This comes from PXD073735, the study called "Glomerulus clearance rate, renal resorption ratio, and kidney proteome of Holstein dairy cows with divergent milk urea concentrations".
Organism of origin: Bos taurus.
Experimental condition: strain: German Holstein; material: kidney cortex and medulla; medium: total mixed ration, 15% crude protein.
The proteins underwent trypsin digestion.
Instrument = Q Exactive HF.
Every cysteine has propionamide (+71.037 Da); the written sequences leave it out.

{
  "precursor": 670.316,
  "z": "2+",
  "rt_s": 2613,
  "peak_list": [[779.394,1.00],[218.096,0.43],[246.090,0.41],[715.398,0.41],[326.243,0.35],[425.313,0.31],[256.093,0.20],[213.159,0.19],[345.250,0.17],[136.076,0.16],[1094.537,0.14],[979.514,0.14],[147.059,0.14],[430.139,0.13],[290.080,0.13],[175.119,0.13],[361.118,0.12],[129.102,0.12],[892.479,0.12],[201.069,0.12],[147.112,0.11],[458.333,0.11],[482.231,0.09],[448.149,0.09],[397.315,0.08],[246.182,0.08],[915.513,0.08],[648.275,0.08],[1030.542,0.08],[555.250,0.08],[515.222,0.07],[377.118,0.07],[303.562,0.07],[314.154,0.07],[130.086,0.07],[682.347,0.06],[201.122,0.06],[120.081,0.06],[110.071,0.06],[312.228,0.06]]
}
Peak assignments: y1-18 (129.102), y1-17 (130.086), y1 (147.112), SL internal (201.122), a2 (218.096), b2 (246.090), CD internal (290.080), b3 (361.118), b4-18 (430.139), b4 (448.149), y4 (482.231), y6 (682.347), y7-64 (715.398), y7 (779.394), y8 (892.479), y9-64 (915.513), y9 (979.514), y10-64 (1030.542), y10 (1094.537)
Suggested sequence: ACDSLPSIM(ox)TSK
Posterior probability: 99%
Alternatives: n/a
Elemental formula: C54H94N14O21S2; Theoretical neutral mass: 1338.6159 Da; Share of listed intensity explained: 59%; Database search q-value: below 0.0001; Source protein: Plasmalemma vesicle associated protein (PLVAP, Q3ZC85); Residues: 271-282; Order taken from the database: A1-C2, S7-I8, M9-S11